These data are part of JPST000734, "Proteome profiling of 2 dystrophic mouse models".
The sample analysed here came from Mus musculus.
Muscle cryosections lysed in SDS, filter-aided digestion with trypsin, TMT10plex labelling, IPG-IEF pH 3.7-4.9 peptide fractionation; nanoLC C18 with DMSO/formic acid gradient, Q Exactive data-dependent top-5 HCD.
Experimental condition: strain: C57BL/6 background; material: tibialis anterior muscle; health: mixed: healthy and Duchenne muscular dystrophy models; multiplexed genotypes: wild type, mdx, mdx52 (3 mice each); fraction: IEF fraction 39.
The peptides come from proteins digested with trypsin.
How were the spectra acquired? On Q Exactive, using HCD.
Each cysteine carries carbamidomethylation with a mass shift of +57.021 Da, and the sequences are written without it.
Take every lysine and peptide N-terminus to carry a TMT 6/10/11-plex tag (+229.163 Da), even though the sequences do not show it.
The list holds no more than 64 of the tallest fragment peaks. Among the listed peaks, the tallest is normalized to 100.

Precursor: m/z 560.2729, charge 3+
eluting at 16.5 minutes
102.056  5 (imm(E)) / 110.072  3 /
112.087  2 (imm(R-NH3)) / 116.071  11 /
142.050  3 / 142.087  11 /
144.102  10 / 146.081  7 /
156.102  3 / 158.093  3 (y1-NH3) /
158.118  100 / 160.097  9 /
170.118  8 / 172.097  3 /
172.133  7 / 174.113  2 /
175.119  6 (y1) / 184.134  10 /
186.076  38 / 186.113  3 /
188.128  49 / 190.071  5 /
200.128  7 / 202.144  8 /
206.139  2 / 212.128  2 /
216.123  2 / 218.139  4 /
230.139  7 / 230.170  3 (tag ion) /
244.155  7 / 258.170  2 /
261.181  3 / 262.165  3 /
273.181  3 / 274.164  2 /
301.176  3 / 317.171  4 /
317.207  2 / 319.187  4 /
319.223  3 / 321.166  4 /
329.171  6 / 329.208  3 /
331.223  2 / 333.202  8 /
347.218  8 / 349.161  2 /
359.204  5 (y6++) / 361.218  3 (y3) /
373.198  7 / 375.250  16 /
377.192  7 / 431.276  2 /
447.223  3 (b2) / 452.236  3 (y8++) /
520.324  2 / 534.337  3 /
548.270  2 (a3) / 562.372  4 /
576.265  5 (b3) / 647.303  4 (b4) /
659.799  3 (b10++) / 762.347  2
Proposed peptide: GCEAEADRAEVSR
Match confidence: 90%
PTMs: only the fixed ones
Elemental formula: C63[13C]4H112N21[15N]O26S
Calculated mass: 1677.7943 Da
Share of listed intensity explained: 10%
Bonds covered: 7 of 12
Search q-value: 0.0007
Protein: RRP12-like protein (Rrp12, Q6P5B0)
Position in protein: 673-685
Species: Mus musculus
Precursor neutral mass: 1677.797 Da